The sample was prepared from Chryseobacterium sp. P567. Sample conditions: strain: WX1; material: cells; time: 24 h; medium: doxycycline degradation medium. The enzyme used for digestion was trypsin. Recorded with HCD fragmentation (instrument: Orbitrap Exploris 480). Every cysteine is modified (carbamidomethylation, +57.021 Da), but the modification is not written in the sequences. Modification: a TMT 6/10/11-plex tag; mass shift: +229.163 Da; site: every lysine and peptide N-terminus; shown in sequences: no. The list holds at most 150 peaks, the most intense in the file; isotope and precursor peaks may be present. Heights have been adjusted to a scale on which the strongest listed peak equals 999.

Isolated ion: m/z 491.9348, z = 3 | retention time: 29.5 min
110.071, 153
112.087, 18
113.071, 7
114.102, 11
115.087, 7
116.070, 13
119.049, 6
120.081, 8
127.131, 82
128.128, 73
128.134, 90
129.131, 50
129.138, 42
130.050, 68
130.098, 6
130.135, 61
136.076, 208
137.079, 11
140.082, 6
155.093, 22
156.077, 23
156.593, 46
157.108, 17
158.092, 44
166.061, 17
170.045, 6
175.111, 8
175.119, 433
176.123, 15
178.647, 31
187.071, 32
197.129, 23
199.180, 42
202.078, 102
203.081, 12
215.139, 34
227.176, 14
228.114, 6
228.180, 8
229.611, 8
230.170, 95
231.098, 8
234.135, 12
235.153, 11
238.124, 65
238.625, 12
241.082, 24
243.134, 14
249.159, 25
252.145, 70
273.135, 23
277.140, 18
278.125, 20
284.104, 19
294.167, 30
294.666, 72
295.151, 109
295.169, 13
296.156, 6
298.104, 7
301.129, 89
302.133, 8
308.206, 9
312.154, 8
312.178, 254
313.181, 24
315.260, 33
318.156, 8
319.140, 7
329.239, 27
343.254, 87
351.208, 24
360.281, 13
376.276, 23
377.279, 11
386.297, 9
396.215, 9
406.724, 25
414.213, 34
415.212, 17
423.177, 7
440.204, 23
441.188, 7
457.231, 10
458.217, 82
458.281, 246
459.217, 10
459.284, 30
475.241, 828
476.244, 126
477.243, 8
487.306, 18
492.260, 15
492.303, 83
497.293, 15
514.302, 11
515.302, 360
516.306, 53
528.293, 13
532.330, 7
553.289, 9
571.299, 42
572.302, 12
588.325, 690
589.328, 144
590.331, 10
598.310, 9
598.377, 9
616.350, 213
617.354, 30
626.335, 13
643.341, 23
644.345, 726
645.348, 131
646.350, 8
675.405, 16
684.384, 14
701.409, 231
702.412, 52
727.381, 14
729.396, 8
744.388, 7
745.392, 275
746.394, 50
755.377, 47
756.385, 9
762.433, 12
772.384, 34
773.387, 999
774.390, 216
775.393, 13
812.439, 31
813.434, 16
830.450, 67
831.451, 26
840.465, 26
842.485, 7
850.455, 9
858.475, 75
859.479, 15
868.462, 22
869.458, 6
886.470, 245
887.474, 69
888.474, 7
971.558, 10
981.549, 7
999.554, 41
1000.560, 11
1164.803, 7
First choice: LDGEELLYHR
Match confidence: almost certain
PTMs: only the fixed ones; Formula: C63[13C]4H105N16[15N]O20; Monoisotopic mass: 1472.7826 Da; Mass error: -0.0 ppm; Explained intensity: 89%; Cleavages seen: 9 of 9; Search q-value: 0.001; Protein match: Formimidoylglutamase (hutG, A0A411DI23); Position in protein: 7-16; Neutral mass: 1472.783 Da; Order not shown by the fragments: none
Peak assignments:
| m/z | ion |
|---|---|
| 175.119 | y1 |
| 312.178 | y2 |
| 156.593 | y2^2+ |
| 475.241 | y3 |
| 238.124 | y3^2+ |
| 588.325 | y4 |
| 294.666 | y4^2+ |
| 701.409 | y5 |
| 351.208 | y5^2+ |
| 830.450 | y6 |
| 343.254 | b1 |
| 458.281 | b2 |
| 515.302 | b3 |
| 644.345 | b4 |
| 773.387 | b5 |
| 886.470 | b6 |
| 999.554 | b7 |
| 157.108 | y1-18 |
| 158.092 | y1-17 |
| 294.167 | y2-18 |
| 295.151 | y2-17 |
| 457.231 | y3-18 |
| 458.217 | y3-17 |
| 229.611 | y3-17^2+ |
| 571.299 | y4-17 |
| 684.384 | y5-17 |
| 812.439 | y6-18 |
| 406.724 | y6-18^2+ |
| 497.293 | b3-18 |
| 626.335 | b4-18 |
| 755.377 | b5-18 |
| 868.462 | b6-18 |
| 981.549 | b7-18 |
| 315.260 | a1 |
| 487.306 | a3 |
| 616.350 | a4 |
| 745.392 | a5 |
| 858.475 | a6 |
| 971.558 | a7 |
| 187.071 | internal-GE |
| 199.180 | internal-LL-28 |
| 215.139 | internal-EL-28 |
| 227.176 | internal-LL |
| 243.134 | internal-EL |
| 273.135 | internal-YH-28 |
| 301.129 | internal-YH |
| 414.213 | internal-LYH |
| 110.071 | H immonium |
| 112.087 | R-17 immonium |
| 136.076 | Y immonium |
| 230.170 | intact tag |
| 127.131 | reporter ion |
| 128.128 | reporter ion |
| 128.134 | reporter ion |
| 129.131 | reporter ion |
| 129.138 | reporter ion |
| 130.135 | reporter ion |
| 137.079 | Y immonium M+1 |
| 176.123 | y1 M+1 |
| 238.625 | y3^2+ M+1 |
| 295.169 | y4^2+ M+1 |
| 296.156 | y2-17 M+1 |
| 302.133 | internal-YH M+1 |
| 313.181 | y2 M+1 |
| 459.217 | y3-17 M+1 |
| 459.284 | b2 M+1 |
| 476.244 | y3 M+1 |
| 477.243 | y3 M+2 |
| 516.306 | b3 M+1 |
| 572.302 | y4-17 M+1 |
| 589.328 | y4 M+1 |
| 590.331 | y4 M+2 |
| 617.354 | a4 M+1 |
| 645.348 | b4 M+1 |
| 646.350 | b4 M+2 |
| 702.412 | y5 M+1 |
| 746.394 | a5 M+1 |
| 756.385 | b5-18 M+1 |
| 774.390 | b5 M+1 |
| 775.393 | b5 M+2 |
| 831.451 | y6 M+1 |
| 859.479 | a6 M+1 |
| 869.458 | b6-18 M+1 |
| 887.474 | b6 M+1 |
| 888.474 | b6 M+2 |
| 1000.560 | b7 M+1 |